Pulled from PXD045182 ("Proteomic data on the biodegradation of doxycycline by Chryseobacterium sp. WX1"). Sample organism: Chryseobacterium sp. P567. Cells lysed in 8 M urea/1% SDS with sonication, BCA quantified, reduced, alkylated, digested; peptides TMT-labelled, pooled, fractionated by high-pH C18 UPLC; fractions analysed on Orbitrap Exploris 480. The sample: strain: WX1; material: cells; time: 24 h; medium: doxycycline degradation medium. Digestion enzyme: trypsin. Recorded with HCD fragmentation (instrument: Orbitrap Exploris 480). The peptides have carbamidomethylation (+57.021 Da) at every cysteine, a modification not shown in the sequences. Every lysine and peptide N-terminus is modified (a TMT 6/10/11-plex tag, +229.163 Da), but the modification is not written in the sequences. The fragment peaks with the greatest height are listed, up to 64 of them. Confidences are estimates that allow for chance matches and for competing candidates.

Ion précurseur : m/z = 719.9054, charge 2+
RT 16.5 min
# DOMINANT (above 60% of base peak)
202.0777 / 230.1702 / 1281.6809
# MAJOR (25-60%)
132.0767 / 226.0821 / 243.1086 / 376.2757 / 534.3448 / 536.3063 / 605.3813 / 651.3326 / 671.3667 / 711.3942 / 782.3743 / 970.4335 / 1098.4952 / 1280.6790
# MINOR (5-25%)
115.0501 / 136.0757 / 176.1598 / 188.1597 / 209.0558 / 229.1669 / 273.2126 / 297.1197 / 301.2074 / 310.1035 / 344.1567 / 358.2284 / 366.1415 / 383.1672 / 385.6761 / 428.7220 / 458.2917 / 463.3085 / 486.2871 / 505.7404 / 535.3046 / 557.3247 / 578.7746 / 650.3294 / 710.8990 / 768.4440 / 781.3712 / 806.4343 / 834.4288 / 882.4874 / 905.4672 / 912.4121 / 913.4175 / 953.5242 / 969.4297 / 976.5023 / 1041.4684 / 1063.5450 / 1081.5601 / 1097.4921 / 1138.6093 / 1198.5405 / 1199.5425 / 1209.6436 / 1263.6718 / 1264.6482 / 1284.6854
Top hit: AGQANYAASK
Posterior probability: 99%
Modified residues: only the fixed ones
Molecular formula: C57[13C]8H105N15[15N]2O19
Theoretical neutral mass: 1437.7982 Da
Precursor error: -1.3 ppm
Intensity explained: 39%
Bonds covered: 9 of 9
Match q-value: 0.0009
Specificity: one end was not made by the enzyme
Order not fixed by the main ion series: none
Fragment ions: [(136.0757, "imm(Y)"), (230.1702, "tag ion"), (273.2126, "a1"), (301.2074, "b1"), (358.2284, "b2"), (376.2757, "y1"), (458.2917, "a3"), (463.3085, "y2"), (486.2871, "b3"), (534.3448, "y3"), (557.3247, "b4"), (605.3813, "y4"), (671.3667, "b5"), (710.8990, "precursor-H2O 2+"), (711.3942, "precursor-NH3 2+"), (768.4440, "y5"), (806.4343, "a6"), (834.4288, "b6"), (882.4874, "y6"), (905.4672, "b7"), (953.5242, "y7"), (976.5023, "b8"), (1063.5450, "b9"), (1138.6093, "y9")]